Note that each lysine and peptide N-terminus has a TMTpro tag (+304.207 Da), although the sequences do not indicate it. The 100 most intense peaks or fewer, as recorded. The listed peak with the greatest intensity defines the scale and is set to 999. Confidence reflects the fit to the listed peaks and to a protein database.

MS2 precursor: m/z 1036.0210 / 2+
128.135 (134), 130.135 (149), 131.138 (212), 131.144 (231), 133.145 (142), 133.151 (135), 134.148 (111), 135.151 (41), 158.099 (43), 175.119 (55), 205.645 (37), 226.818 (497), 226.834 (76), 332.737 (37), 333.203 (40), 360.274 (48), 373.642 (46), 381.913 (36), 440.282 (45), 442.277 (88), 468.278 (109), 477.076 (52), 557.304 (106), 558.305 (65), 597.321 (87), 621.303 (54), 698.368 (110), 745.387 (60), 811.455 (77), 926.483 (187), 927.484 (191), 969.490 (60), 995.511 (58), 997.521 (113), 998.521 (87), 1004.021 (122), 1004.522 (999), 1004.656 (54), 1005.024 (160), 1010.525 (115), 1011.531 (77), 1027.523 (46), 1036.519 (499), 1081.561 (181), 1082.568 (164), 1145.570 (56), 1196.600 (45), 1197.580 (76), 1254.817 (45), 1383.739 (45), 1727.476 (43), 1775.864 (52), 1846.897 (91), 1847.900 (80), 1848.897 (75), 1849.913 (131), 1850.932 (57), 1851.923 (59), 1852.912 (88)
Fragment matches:
mz,ion
175.119,y1+ +R
621.303,y5+
1145.570,y10+
468.278,b1+ +Y
597.321,b2+ +E
698.368,b3+ +T
811.455,b4+ +I
926.483,b5+ +D
997.521,b6+ +A
442.277,y4-CH4SO+
557.304,y5-CH4SO+
1010.525,y9-CH4SO+
1081.561,y10-CH4SO+
1196.600,y11-CH4SO+
440.282,a1+
1004.021,precursor-CH4SO++
1027.523,precursor-NH3++
128.135,reporter ion
130.135,reporter ion
131.138,reporter ion
131.144,reporter ion
133.145,reporter ion
133.151,reporter ion
134.148,reporter ion
135.151,reporter ion
558.305,y5-CH4SO+ isotope
927.484,b5+ isotope
998.521,b6+ isotope
1011.531,y9-CH4SO+ isotope
1082.568,y10-CH4SO+ isotope
Top hit: YETIDAPQIDDLM[Oxidation]AR 99%
Elemental formula: C83[13C]7H144N20[15N]2O31S | Calculated monoisotopic mass: 2070.0264 Da | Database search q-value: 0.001 | Stretches of unproven order: P7-D10, D11-A14

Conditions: Digestion protease: trypsin. The peptides were measured on Orbitrap Fusion Lumos.